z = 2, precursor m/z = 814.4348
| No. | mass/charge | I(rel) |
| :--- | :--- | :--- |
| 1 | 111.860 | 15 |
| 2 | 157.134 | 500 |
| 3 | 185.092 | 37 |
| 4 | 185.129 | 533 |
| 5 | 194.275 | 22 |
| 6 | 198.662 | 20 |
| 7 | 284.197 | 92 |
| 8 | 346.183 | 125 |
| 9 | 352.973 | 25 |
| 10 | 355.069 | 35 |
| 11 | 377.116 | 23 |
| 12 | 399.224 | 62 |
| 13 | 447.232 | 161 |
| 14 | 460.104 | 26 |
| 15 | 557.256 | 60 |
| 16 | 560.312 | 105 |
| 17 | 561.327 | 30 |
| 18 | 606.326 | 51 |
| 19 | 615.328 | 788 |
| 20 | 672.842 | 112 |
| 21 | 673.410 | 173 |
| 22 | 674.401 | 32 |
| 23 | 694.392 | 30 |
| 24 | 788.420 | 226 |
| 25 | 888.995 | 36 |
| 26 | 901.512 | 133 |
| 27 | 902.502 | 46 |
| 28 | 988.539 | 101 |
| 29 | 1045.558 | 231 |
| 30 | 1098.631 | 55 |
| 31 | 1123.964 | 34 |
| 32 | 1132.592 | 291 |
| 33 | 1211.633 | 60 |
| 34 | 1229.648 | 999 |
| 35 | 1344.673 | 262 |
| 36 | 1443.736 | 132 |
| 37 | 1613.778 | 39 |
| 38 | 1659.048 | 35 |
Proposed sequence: AIVDPSGSLDLLTGNR, near certain, 99%
Modifications: none
Formula: C69H118N20O25
From protein: Centrosomal protein of 170 kDa protein B (CEP170B, Q9Y4F5)
Location: 1511-1526
Protein's organism: Homo sapiens
Observed mass: 1626.855 Da
Residues the ladder does not order: A1-I2, G14-R16
Ions assigned: 157.134 (a2), 185.092 (internal PS), 185.129 (b2), 284.197 (b3), 346.183 (y3), 399.224 (b4), 447.232 (y4), 557.256 (internal PSGSLD), 560.312 (y5), 606.326 (y12-H2O++), 615.328 (y12++), 672.842 (y13++), 673.410 (y6), 788.420 (y7), 901.512 (y8), 988.539 (y9), 1045.558 (y10), 1132.592 (y11), 1211.633 (y12-H2O), 1229.648 (y12), 1344.673 (y13), 1443.736 (y14)

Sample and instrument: This sample is of Homo sapiens origin. Fragment ions were generated by HCD.